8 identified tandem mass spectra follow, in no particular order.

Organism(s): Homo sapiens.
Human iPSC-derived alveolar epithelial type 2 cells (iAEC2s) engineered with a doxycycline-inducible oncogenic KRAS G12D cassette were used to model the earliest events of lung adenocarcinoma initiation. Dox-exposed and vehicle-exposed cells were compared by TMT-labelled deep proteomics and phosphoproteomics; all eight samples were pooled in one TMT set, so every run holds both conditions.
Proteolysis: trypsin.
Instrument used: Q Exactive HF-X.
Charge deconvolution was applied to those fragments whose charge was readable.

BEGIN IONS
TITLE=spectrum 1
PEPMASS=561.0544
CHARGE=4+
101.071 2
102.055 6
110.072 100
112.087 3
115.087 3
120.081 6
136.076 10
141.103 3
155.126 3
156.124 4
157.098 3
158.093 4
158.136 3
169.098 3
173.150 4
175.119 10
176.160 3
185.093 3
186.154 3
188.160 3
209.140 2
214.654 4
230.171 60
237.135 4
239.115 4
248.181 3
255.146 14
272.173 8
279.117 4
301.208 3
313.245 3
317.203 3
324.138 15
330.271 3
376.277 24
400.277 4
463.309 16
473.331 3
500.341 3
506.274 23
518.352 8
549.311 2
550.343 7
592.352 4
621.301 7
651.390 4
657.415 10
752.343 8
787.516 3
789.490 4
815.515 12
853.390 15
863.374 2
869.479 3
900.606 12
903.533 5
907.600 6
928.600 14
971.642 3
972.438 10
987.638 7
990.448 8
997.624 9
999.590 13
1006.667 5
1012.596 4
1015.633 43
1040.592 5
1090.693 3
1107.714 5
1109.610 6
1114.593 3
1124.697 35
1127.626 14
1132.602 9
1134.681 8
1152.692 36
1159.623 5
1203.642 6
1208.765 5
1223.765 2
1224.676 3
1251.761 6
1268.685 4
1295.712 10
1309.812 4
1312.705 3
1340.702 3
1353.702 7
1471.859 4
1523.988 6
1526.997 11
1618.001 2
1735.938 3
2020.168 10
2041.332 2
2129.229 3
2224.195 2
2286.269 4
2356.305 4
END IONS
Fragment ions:
175.119	y1+ +R
272.173	y2+ +P
506.274	y4+ +FS
621.301	y5+ +D
752.343	y6+ +M
853.390	y7+ +T
990.448	y8+ +H
815.515	b3+ +[TMT6plex]-NK[TMT6plex]N
928.600	b4+ +I
1015.633	b5+ +S
1152.692	b6+ +H
1251.761	b7+ +V
1735.938	b11+
158.093	y1-NH3+
255.146	y2-NH3+
972.438	y8-H2O+
997.624	b5-H2O+
1134.681	b6-H2O+
1471.859	b9-H2O+
787.516	a3+
900.606	a4+
987.638	a5+
1124.697	a6+
1223.765	a7+
157.098	SP-CO internal
185.093	SP internal
209.140	HV-CO internal
237.135	HV internal
239.115	HT internal
110.072	Imm-H
112.087	Imm-R-NH3
120.081	Imm-F
230.171	whole tag
First choice: [TMT6plex]-NK[TMT6plex]NISHVHTMDFSPR, probability 99%
Formula: C92[13C]8H159N27[15N]2O27S | Cleavages seen: 11 of 14 | Protein: U3 small nucleolar RNA-associated protein 18 homolog (UTP18, Q9Y5J1) | Taxon: Homo sapiens

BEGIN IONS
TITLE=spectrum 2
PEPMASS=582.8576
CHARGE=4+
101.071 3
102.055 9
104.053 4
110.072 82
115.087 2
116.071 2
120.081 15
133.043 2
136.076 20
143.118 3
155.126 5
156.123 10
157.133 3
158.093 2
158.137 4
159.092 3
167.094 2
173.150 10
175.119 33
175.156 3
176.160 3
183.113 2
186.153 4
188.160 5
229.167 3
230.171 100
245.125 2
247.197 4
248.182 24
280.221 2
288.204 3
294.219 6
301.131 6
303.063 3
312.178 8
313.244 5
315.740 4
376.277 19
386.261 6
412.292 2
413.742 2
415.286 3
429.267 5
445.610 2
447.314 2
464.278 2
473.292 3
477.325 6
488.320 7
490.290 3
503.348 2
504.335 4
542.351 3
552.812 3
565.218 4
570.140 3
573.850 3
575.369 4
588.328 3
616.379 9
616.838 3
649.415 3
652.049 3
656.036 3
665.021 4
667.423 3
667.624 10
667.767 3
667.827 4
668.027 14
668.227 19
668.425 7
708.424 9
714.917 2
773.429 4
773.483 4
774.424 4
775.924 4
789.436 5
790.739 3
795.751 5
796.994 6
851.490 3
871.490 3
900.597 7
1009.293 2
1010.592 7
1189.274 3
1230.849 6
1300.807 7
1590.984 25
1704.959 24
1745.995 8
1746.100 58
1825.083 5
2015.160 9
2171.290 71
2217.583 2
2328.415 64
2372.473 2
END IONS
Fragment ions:
376.277	y1+ +K[TMT6plex]
504.335	y2+ +Q
708.424	y4+ +GF
871.490	y5+ +Y
714.917	y8++ +AEK[TMT6plex]
294.219	b1++ +[TMT6plex]-K[TMT6plex]
900.597	b4+ +ALE
1825.083	b10+
2328.415	prec+
101.071	Imm-Q
102.055	Imm-E
120.081	Imm-F
136.076	Imm-Y
230.171	whole tag
First choice: [TMT6plex]-K[TMT6plex]ALEAEK[TMT6plex]YGFQK[TMT6plex], probability 90%
Formula: C97[13C]16H182N20[15N]4O27 | Cleavages seen: 6 of 11 | Protein: Pleckstrin homology domain-containing family A member 5 (PLEKHA5, Q9HAU0) | Taxon: Homo sapiens

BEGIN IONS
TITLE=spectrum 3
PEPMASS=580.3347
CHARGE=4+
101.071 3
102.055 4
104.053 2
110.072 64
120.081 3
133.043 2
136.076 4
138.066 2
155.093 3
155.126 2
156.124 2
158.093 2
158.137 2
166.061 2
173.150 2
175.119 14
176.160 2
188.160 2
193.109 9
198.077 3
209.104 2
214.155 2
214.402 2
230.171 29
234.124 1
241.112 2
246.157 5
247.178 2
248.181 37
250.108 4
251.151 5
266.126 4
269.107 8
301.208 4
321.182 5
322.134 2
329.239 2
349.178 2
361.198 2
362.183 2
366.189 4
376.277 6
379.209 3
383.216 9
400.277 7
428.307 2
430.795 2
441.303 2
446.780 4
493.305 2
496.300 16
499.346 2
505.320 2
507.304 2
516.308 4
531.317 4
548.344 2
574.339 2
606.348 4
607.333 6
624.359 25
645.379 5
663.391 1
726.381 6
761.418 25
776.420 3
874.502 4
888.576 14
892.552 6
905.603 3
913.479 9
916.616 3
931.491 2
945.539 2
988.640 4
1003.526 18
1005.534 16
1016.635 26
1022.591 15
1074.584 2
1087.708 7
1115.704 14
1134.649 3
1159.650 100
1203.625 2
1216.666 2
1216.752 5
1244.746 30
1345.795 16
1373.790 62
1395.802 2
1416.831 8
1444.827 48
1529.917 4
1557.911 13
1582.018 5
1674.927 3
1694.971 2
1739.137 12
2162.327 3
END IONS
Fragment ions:
175.119	y1+ +R
246.157	y2+ +A
383.216	y3+ +H
496.300	y4+ +L
624.359	y5+ +Q
761.418	y6+ +H
874.502	y7+ +L
945.539	y8+ +A
1074.584	y9+ +E
1203.625	y10+ +E
301.208	b1+ +[TMT6plex]-A
400.277	b2+ +V
531.317	b3+ +M
888.576	b4+ +K[TMT6plex]
1016.635	b5+ +Q
1115.704	b6+ +V
1244.746	b7+ +E
1373.790	b8+ +E
1444.827	b9+ +A
1557.911	b10+ +L
1694.971	b11+ +H
158.093	y1-NH3+
366.189	y3-NH3+
607.333	y5-NH3+
988.640	a5+
1087.708	a6+
1216.752	a7+
1345.795	a8+
1416.831	a9+
1529.917	a10+
209.104	HA internal
251.151	LH internal
266.126	HQ internal
379.209	LHQ internal
101.071	Imm-Q
102.055	Imm-E
104.053	Imm-M
110.072	Imm-H
230.171	whole tag
First choice: [TMT6plex]-AVMK[TMT6plex]QVEEALHQLHAR, probability 99%
Formula: C96[13C]8H174N28[15N]2O27S | Cleavages seen: 15 of 15 | Protein: 26S proteasome non-ATPase regulatory subunit 9 (PSMD9, O00233) | Taxon: Homo sapiens

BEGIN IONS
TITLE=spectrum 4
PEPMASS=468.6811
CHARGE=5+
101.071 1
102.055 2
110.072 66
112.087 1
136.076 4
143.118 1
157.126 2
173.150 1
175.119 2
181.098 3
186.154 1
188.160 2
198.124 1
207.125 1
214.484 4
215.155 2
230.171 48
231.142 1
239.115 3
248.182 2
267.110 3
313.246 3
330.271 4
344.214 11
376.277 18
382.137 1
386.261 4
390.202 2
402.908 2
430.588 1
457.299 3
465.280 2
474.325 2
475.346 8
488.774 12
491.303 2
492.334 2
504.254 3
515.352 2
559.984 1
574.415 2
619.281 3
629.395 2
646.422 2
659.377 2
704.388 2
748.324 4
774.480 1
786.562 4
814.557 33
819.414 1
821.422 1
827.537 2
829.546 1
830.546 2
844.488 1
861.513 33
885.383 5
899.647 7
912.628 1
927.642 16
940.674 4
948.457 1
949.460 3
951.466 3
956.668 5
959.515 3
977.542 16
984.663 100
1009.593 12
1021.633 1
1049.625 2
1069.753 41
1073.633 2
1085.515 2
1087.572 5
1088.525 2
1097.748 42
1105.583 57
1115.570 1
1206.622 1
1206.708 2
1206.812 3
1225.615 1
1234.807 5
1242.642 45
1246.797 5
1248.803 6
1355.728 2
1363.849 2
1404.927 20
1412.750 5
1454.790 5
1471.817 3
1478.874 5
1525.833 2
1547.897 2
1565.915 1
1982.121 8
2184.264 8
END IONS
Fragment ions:
376.277	y1+ +K[TMT6plex]
646.422	y3+ +NR
774.480	y4+ +Q
861.513	y5+ +S
488.774	y6++ +D
1105.583	y7+ +E
1242.642	y8+ +H
1355.728	y9+ +I
1412.750	y10+ +G
1525.833	y11+ +L
344.214	b1+ +[TMT6plex]-N
457.299	b2+ +I
814.557	b3+ +K[TMT6plex]
927.642	b4+ +L
984.663	b5+ +G
1097.748	b6+ +I
1234.807	b7+ +H
1363.849	b8+ +E
1478.874	b9+ +D
1565.915	b10+ +S
515.352	y2-NH3+
629.395	y3-NH3+
844.488	y5-NH3+
959.515	y6-NH3+
1087.572	y7-H2O+
1225.615	y8-NH3+
1547.897	b10-H2O+
786.562	a3+
899.647	a4+
956.668	a5+
1069.753	a6+
1206.812	a7+
465.280	prec-NH3^5
239.115	HE-CO internal
267.110	HE internal
382.137	HED internal
101.071	Imm-Q
102.055	Imm-E
110.072	Imm-H
112.087	Imm-R-NH3
230.171	whole tag
First choice: [TMT6plex]-NIK[TMT6plex]LGIHEDSQNRK[TMT6plex], probability 99%
Formula: C93[13C]12H178N27[15N]3O29 | Cleavages seen: 12 of 13 | Protein: Heat shock protein HSP 90-alpha (HSP90AA1, P07900) | Taxon: Homo sapiens

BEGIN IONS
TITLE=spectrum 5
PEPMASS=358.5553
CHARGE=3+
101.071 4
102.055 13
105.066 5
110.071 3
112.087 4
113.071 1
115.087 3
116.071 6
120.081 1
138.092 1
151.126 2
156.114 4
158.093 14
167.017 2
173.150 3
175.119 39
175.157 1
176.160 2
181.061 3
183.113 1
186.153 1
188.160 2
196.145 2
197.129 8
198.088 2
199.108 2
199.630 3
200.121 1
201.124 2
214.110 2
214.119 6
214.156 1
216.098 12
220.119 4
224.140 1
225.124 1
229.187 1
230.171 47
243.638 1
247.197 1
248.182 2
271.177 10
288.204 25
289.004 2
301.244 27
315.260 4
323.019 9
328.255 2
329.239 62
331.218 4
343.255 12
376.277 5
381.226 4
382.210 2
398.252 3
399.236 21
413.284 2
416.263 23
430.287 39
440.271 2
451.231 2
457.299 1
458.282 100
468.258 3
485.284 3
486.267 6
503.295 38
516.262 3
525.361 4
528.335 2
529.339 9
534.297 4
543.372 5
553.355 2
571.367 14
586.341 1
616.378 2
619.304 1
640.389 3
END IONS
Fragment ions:
175.119	y1+ +R
288.204	y2+ +L
416.263	y3+ +Q
503.295	y4+ +S
616.378	y5+ +L
329.239	b1+ +[TMT6plex]-V
458.282	b2+ +E
571.367	b3+ +L
158.093	y1-NH3+
271.177	y2-NH3+
398.252	y3-H2O+
399.236	y3-NH3+
200.121	y3-NH3++
485.284	y4-H2O+
486.267	y4-NH3+
243.638	y4-NH3++
440.271	b2-H2O+
553.355	b3-H2O+
640.389	b4-H2O+
301.244	a1+
430.287	a2+
543.372	a3+
183.113	LS-H2O internal
198.088	SQ-H2O internal
201.124	LS internal
216.098	SQ internal
101.071	Imm-Q
102.055	Imm-E
112.087	Imm-R-NH3
230.171	whole tag
First choice: [TMT6plex]-VELSQLR, probability 98%
Formula: C44[13C]4H85N12[15N]O14 | Cleavages seen: 6 of 6

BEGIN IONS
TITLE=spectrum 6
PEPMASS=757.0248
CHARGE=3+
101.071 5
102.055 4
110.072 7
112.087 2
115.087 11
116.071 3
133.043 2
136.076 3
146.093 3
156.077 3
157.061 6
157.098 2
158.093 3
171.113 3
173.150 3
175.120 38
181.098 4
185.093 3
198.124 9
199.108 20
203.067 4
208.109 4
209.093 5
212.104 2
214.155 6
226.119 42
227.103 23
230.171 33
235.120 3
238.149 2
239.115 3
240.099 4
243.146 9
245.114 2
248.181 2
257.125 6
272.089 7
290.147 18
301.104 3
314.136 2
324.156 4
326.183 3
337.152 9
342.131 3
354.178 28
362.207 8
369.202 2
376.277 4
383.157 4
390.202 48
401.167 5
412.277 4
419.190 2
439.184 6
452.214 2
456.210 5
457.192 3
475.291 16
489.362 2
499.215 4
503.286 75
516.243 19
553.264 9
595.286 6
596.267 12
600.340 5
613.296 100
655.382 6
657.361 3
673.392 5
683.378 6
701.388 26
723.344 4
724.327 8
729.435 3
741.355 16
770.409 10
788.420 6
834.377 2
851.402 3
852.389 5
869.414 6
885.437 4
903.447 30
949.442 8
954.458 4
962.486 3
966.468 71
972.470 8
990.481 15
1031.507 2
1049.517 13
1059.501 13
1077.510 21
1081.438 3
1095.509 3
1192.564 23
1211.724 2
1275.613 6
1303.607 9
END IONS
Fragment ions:
175.120	y1+ +R
290.147	y2+ +D
419.190	y3+ +E
516.243	y4+ +P
613.296	y5+ +P
741.355	y6+ +Q
869.414	y7+ +Q
966.468	y8+ +P
1095.509	y9+ +E
1192.564	y10+ +P
390.202	b1+ +[TMT6plex]-C[Carbamidomethyl]
503.286	b2+ +L
600.340	b3+ +P
701.388	b4+ +T
788.420	b5+ +S
903.447	b6+ +D
990.481	b7+ +S
1077.510	b8+ +S
1303.607	b10+ +PE
158.093	y1-NH3+
499.215	y4-NH3+
595.286	y5-H2O+
596.267	y5-NH3+
723.344	y6-H2O+
724.327	y6-NH3+
851.402	y7-H2O+
852.389	y7-NH3+
949.442	y8-NH3+
683.378	b4-H2O+
770.409	b5-H2O+
885.437	b6-H2O+
972.470	b7-H2O+
1059.501	b8-H2O+
362.207	a1+
475.291	a2+
673.392	a4+
962.486	a7+
1049.517	a8+
1275.613	a10+
157.098	SP-CO internal
171.113	PT-CO internal
181.098	PT-H2O internal
185.093	SP internal
198.124	PQ-CO internal
199.108	PT internal
203.067	SD internal
209.093	PE-H2O internal
226.119	PQ internal
227.103	PE internal
257.125	QQ internal
314.136	SPE internal
324.156	PEP internal
342.131	PED internal
354.178	PQQ internal
401.167	PTSD internal
439.184	PPED internal
452.214	PEPQ internal
101.071	Imm-Q
102.055	Imm-E
112.087	Imm-R-NH3
133.043	Imm-C(cam)
230.171	whole tag
First choice: [TMT6plex]-C[Carbamidomethyl]LPTSDSSPEPQQPPEDR, probability 99%
Formula: C91[13C]4H150N25[15N]O36S | Cleavages seen: 17 of 17 | Protein: Centrosomal protein of 131 kDa (CEP131, Q9UPN4) | Taxon: Homo sapiens

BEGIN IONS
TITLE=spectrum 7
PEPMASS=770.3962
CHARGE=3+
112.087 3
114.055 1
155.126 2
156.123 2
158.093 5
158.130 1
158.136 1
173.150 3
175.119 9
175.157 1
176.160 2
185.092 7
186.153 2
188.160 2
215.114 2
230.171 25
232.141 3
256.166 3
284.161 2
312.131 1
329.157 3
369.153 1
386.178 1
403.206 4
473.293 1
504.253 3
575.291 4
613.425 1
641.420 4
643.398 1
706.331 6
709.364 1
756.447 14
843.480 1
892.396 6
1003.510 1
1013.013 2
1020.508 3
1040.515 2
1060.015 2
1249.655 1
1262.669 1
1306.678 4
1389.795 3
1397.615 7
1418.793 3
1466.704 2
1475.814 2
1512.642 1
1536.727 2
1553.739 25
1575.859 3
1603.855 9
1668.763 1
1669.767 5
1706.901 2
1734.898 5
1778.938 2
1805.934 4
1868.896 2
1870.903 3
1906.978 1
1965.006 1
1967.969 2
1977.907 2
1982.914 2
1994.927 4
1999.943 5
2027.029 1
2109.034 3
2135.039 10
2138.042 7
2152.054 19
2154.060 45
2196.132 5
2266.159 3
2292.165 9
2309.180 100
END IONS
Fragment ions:
175.119	y1+ +R
232.141	y2+ +G
403.206	y4+ +GN
504.253	y5+ +T
575.291	y6+ +A
706.331	y7+ +M
892.396	y9+ +GE
1249.655	y10+ +K[TMT6plex]
1306.678	y11+ +G
1466.704	y12+ +C[Carbamidomethyl]
1553.739	y13+ +S
1668.763	y14+ +D
2196.132	y17+ +AVK[TMT6plex]
114.055	b1+ +[Acetyl]-A
185.092	b2+ +A
284.161	b3+ +V
641.420	b4+ +K[TMT6plex]
756.447	b5+ +D
843.480	b6+ +S
1003.510	b7+ +C[Carbamidomethyl]
1603.855	b11+
1734.898	b12+ +M
1805.934	b13+ +A
1906.978	b14+ +T
158.093	y1-NH3+
215.114	y2-NH3+
329.157	y3-NH3+
386.178	y4-NH3+
256.166	a3+
613.425	a4+
1575.859	a11+
1706.901	a12+
2309.180	prec+
643.398	AVK[TMT6plex]D internal
112.087	Imm-R-NH3
230.171	whole tag
First choice: [Acetyl]-AAVK[TMT6plex]DSC[Carbamidomethyl]GK[TMT6plex]GEMATGNGR, probability 99%
Formula: C88[13C]8H163N27[15N]2O32S2 | Cleavages seen: 15 of 17 | Protein: Prefoldin subunit 3 (VBP1, P61758) | Taxon: Homo sapiens

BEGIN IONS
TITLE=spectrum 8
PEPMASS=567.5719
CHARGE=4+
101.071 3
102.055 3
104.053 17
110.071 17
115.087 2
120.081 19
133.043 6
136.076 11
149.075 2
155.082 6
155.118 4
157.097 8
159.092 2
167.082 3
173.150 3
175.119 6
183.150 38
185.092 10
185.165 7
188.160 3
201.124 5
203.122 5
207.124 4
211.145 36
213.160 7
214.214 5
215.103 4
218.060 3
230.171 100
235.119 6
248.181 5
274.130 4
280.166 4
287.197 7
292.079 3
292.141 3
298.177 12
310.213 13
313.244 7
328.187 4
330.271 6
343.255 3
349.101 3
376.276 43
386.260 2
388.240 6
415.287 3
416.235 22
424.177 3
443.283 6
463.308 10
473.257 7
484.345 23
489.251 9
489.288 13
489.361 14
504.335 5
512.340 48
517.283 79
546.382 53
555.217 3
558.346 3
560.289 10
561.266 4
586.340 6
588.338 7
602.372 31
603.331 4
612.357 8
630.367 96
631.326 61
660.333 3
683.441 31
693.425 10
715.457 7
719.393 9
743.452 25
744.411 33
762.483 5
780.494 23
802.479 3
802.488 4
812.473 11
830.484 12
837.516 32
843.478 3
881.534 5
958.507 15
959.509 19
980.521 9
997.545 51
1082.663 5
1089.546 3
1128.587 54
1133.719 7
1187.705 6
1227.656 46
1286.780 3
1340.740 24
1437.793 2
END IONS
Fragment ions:
376.276	y1+ +K[TMT6plex]
489.361	y2+ +L
546.382	y3+ +G
683.441	y4+ +H
780.494	y5+ +P
837.516	y6+ +G
997.545	y7+ +C[Carbamidomethyl]
1128.587	y8+ +M
1227.656	y9+ +V
1340.740	y10+ +L
1437.793	y11+ +P
719.393	y11++
416.235	b2+ +[TMT6plex]-GE
517.283	b3+ +T
630.367	b4+ +L
743.452	b5+ +L
830.484	b6+ +S
980.521	y7-NH3+
612.357	b4-H2O+
812.473	b6-H2O+
388.240	a2+
489.288	a3+
602.372	a4+
715.457	a5+
802.488	a6+
155.082	GP internal
157.097	SP-CO internal
167.082	SP-H2O internal
183.150	PL-CO internal
185.092	SP internal
185.165	LV-CO internal
201.124	LS internal
207.124	PH-CO internal
211.145	PL internal
213.160	LV internal
218.060	C[Carbamidomethyl]G internal
235.119	PH internal
280.166	LSP-H2O internal
292.079	MC[Carbamidomethyl] internal
292.141	GPH internal
298.177	LSP internal
310.213	PLV internal
349.101	MC[Carbamidomethyl]G internal
102.055	Imm-E
104.053	Imm-M
110.071	Imm-H
133.043	Imm-C(cam)
230.171	whole tag
First choice: [TMT6plex]-GETLLSPLVMC[Carbamidomethyl]GPHGLK[TMT6plex], probability 99%
Formula: C95[13C]8H173N23[15N]2O27S2 | Cleavages seen: 15 of 16 | Protein: Tight junction protein 1 (TJP1, Q07157) | Taxon: Homo sapiens